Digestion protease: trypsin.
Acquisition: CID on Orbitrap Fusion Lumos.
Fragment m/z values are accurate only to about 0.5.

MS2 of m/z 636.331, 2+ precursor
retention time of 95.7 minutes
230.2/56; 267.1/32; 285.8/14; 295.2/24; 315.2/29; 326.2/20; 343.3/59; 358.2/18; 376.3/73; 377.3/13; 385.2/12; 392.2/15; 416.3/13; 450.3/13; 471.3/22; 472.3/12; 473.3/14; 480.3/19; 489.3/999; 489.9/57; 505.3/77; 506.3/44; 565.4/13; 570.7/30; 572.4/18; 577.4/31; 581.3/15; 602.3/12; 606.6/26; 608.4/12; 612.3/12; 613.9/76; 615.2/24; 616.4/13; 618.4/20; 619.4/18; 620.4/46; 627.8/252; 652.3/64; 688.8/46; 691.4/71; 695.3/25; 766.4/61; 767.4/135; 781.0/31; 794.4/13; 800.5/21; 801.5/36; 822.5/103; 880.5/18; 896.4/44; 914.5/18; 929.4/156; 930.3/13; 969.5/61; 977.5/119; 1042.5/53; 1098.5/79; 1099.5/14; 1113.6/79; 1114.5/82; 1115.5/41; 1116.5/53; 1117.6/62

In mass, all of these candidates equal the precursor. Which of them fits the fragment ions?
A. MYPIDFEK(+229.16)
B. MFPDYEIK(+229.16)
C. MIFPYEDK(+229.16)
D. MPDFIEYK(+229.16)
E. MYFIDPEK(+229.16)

A, which is MYPIDFEK(+229.16). Match counts for b and y ions: 12 for A, 6 for B, 9 for C, 4 for D and 9 for E.

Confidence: secure, 99%
Fragment assignments:
* 267.1 = a2
* 295.2 = b2
* 376.3 = y1
* 377.3 = y1 iso1
* 489.3 = y6^2
* 620.4 = b5
* 652.3 = y3
* 767.4 = b6 or y4
* 896.4 = b7
* 977.5 = y6